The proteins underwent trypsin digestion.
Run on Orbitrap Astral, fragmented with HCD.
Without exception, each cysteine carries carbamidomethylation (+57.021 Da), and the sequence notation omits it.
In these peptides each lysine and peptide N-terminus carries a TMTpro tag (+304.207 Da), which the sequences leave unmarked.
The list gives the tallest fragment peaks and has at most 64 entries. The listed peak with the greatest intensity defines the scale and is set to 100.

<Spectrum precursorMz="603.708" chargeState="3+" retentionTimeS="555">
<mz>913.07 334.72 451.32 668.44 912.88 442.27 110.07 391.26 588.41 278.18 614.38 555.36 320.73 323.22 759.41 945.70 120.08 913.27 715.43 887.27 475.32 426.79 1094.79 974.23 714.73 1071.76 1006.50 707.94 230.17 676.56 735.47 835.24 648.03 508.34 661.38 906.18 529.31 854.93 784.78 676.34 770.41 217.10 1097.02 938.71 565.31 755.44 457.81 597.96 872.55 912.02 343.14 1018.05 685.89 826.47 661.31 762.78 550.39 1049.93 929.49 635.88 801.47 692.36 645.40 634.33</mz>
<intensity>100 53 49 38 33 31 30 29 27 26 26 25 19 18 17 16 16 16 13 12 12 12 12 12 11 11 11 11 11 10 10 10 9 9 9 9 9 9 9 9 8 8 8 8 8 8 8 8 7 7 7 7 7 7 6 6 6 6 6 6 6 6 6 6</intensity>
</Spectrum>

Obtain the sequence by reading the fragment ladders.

For precursor m/z 603.708 and charge 3+: neutral mass 1808.102 Da.

y series, reading in from the C-terminus, initial value water plus a proton (19.018):
y1 451.32: +432.30 = K(+304.21)
y2 614.38: +163.06 = Y
y3 715.43: +101.05 = T
Remainder from the last y ion to MH+: 1093.68 = a gap of unknown composition

b series from the N-terminal end, starting value H+ (1.007):
b1 442.27: +441.26 = H with the terminal +304.21
b2 555.36: +113.09 = L/I
b3 668.44: +113.08 = L/I

Between the cleavages of b 668.44 and y 715.43, by the precursor mass: 426.25 = a gap of unknown composition

Putting the steps together: HLL[426.25 Da]TYK. This is not a full sequence. Each L may be isoleucine.

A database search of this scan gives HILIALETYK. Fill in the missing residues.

426.25: IALE, 426.248 by calculation
Peptide mass: 1808.106 Da (calculated).

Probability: 0.99
Fragment assignments: 451.32 is y_1, 614.38 is y_2, 715.43 is y_3, 442.27 is b_1, 555.36 is b_2, 278.18 is b_2²⁺, 668.44 is b_3, 334.72 is b_3²⁺, 391.26 is b_4²⁺, 426.79 is b_5²⁺, 826.47 is y_4-H2O, 110.07 is Imm-H